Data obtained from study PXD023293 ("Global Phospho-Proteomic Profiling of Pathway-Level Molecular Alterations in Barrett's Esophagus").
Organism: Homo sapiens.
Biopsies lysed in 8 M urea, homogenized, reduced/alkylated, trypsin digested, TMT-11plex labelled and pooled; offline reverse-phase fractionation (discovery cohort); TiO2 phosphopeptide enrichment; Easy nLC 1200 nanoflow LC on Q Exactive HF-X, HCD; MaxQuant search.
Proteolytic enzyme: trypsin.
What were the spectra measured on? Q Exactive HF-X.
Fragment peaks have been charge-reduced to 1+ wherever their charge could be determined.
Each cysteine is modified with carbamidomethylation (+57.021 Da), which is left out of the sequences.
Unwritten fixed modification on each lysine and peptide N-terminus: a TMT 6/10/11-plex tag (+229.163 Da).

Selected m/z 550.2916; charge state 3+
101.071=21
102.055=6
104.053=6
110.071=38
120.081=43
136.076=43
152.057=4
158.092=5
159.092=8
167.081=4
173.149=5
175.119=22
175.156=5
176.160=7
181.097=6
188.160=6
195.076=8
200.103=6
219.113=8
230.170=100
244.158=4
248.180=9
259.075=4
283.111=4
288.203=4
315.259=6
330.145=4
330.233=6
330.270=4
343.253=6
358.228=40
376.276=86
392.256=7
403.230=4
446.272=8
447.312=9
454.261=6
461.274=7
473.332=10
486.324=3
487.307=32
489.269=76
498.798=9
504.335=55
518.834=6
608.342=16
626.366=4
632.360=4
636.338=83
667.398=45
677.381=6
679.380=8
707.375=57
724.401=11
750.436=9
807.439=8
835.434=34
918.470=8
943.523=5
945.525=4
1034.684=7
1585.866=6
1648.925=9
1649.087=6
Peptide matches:
- QMFAQM[+15.9949]YQK (99%)
Elemental formula: C68[13C]8H119N15[15N]2O19S2; Calculated monoisotopic mass: 1647.8519 Da; Precursor mass error: +0.7 ppm; Intensity explained: 74%; Bonds covered: 8 of 8; Source protein: Annexin A7 (ANXA7, P20073); Protein's organism: Homo sapiens; Stretches of unproven order: none
Annotation: 376.276 (y_1) | 504.335 (y_2) | 667.398 (y_3) | 358.228 (b_1) | 489.269 (b_2) | 636.338 (b_3) | 707.375 (b_4) | 835.434 (b_5) | 486.324 (y_2-H2O) | 487.307 (y_2-NH3) | 244.158 (y_2-NH3++) | 750.436 (y_4-CH4SO) | 918.470 (b_6-CH4SO) | 330.233 (a_1) | 461.274 (a_2) | 608.342 (a_3) | 679.380 (a_4) | 807.439 (a_5) | 200.103 (int(AQ)) | 219.113 (int(FA)) | 101.071 (imm(Q)) | 104.053 (imm(M)) | 120.081 (imm(F)) | 136.076 (imm(Y)) | 230.170 (intact tag)